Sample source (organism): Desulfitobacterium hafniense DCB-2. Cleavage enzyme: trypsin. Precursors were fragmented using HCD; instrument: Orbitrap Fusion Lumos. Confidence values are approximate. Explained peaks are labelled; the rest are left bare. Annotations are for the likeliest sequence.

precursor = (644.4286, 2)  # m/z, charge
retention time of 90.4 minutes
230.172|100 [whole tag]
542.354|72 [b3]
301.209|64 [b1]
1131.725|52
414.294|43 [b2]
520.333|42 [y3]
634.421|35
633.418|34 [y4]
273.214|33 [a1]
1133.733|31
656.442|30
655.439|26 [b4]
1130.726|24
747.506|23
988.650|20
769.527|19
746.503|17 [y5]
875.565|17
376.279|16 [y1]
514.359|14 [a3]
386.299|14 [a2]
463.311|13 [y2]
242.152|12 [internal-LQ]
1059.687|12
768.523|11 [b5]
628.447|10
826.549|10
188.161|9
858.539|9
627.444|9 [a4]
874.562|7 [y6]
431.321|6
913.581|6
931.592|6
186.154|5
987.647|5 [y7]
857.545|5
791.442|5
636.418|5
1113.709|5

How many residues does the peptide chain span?
8 residues in total.

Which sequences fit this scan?
[+229.1629]-ALQILGSK[+229.1629]
Probability: 99%
Also possible: n/a

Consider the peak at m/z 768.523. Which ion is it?
Identity of m/z 768.523: b5 - the first 5 residues (ALQIL), charge 1+.

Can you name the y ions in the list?
y1, y2, y3, y4, y5, y6 and y7.

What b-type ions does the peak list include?
b1, b2, b3, b4 and b5.

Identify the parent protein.
Anthranilate phosphoribosyltransferase (trpD, B8FVH5), residues 208 to 215.